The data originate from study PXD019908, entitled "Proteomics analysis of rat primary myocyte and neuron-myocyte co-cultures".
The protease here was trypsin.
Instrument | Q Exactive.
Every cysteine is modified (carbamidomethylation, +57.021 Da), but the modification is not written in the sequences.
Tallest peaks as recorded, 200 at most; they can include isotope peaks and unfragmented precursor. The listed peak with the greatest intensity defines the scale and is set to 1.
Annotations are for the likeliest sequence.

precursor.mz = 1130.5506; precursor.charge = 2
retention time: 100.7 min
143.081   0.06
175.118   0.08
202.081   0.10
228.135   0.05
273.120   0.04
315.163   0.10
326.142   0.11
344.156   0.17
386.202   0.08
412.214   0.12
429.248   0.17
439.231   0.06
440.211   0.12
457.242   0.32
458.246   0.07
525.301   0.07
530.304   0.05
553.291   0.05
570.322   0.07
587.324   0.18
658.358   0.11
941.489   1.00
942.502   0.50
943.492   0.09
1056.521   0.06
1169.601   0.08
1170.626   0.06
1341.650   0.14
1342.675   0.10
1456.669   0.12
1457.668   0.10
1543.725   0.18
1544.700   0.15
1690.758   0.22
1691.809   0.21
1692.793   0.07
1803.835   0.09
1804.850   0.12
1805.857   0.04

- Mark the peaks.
  y_1 (175.118); y_5 (530.304); y_6 (587.324); y_7 (658.358); y_9 (941.489); y_10 (1056.521); y_11 (1169.601); y_13 (1341.650); y_14 (1456.669); y_15 (1543.725); y_16 (1690.758); y_17 (1803.835); b_2 (143.081); b_4 (344.156); b_5 (457.242); b_6 (570.322); b_4-H2O (326.142); b_5-H2O (439.231); b_5-NH3 (440.211); b_6-NH3 (553.291); SN internal (202.081); NI internal (228.135); ASN internal (273.120); SNI internal (315.163); ASNI internal (386.202); b_5 isotope (458.246); y_14 isotope (1457.668); y_17 isotope (1804.850); y_17 2nd isotope (1805.857)

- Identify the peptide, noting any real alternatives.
  - AASNIIFSN[+0.9840]GDLDPWAGGGIQR (prob. 0.99)

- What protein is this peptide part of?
  Dipeptidyl peptidase 2 (Dpp7, Q9EPB1), residues 416 to 437.

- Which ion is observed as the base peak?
  The ion y_9 accounts for m/z 941.489: the last 9 residues (PWAGGGIQR), charge 1+.